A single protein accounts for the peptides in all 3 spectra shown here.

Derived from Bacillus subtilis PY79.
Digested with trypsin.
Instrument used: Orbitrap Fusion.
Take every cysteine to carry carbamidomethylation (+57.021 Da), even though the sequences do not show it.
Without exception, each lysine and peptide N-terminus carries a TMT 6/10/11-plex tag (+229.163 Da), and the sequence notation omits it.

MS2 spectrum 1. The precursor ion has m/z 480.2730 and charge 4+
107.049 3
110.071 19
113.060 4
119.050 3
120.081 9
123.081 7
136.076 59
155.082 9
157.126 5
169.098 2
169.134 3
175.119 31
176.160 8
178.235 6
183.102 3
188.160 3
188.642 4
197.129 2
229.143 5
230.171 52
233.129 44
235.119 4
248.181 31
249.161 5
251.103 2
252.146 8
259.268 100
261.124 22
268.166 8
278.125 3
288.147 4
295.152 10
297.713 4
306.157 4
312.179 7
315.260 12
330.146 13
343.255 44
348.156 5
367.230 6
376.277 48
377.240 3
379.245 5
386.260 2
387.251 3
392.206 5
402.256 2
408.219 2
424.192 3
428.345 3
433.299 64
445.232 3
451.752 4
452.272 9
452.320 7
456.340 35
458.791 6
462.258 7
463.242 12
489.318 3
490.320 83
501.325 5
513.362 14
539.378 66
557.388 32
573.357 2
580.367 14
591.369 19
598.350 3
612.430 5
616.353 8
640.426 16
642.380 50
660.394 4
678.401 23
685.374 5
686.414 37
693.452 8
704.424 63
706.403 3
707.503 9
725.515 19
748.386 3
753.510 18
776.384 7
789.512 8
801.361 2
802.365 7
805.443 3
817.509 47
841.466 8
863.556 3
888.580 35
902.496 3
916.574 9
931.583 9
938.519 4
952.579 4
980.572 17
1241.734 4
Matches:
* LLTM(ox)LYPYSTGGK	high
Marked peaks: 136.076: Y immonium, 188.642: y1++, 230.171: whole tag, 233.129: YP-CO internal, 251.103: YS internal, 261.124: YP internal, 315.260: a1+, 330.146: PYS-H2O internal, 343.255: b1+, 348.156: PYS internal, 376.277: y1+, 424.192: M(ox)LY internal, 428.345: a2+, 433.299: y2+, 456.340: b2+, 490.320: y3+, 539.378: b3-H2O+, 557.388: b3+, 573.357: y4-H2O+, 591.369: y4+, 640.426: b4-CH4SO+, 660.394: y5-H2O+, 678.401: y5+, 686.414: b4-H2O+, 704.424: b4+, 753.510: b5-CH4SO+, 789.512: a5+, 817.509: b5+, 841.466: y6+, 916.574: b6-CH4SO+, 938.519: y7+, 952.579: a6+, 980.572: b6+

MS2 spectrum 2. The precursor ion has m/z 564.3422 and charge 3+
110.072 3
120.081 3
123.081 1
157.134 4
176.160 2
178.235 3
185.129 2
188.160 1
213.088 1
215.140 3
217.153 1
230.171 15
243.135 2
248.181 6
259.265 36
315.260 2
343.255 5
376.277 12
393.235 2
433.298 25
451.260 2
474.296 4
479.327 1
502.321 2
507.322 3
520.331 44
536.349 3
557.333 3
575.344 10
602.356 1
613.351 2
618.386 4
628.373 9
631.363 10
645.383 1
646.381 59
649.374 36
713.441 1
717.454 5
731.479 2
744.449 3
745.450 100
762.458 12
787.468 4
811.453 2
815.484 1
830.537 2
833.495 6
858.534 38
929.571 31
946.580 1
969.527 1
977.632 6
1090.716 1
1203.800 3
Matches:
* IMTAVLAIESGK	high
Marked peaks: 157.134: LA-CO internal, 185.129: LA internal, 215.140: IE-CO internal, 217.153: y2++, 230.171: whole tag, 243.135: IE internal, 315.260: a1+, 343.255: b1+, 376.277: y1+, 433.298: y2+, 474.296: b2+, 502.321: y3-H2O+, 520.331: y3+, 557.333: b3-H2O+, 575.344: b3+, 618.386: a4+, 628.373: b4-H2O+, 631.363: y4-H2O+, 646.381: b4+, 649.374: y4+, 717.454: a5+, 744.449: y5-H2O+, 745.450: b5+, 762.458: y5+, 815.484: y6-H2O+, 830.537: a6+, 833.495: y6+, 858.534: b6+, 929.571: b7+, 946.580: y7+

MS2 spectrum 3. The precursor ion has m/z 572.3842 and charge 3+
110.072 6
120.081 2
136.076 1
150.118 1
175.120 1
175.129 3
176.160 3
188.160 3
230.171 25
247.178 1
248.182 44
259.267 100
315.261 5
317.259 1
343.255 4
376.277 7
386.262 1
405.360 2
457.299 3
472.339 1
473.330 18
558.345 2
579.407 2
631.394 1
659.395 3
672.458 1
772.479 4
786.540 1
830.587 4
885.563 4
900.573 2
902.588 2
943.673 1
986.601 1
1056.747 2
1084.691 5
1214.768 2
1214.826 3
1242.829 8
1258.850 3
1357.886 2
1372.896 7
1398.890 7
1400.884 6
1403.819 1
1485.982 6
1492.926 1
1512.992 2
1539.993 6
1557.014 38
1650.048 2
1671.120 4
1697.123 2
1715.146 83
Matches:
* INTTLLKPK	high
Marked peaks: 230.171: whole tag, 315.261: a1+, 343.255: b1+, 376.277: y1+, 457.299: b2+, 472.339: y4++, 473.330: y2+, 558.345: b3+, 579.407: y6++, 659.395: b4+, 772.479: b5+, 830.587: y3+, 885.563: b6+, 943.673: y4+, 1214.826: a7+, 1242.829: b7+, 1258.850: y7+, 1372.896: y8+, 1715.146: parent+

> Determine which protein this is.
D-alanyl-D-alanine carboxypeptidase DacB (dacB, P35150).

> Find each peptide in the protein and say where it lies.
IMTAVLAIESGK (64-75), LLTMLYPYSTGGK (208-220), INTTLLKPK (310-318).

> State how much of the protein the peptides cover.
34 of 382 residues (9%).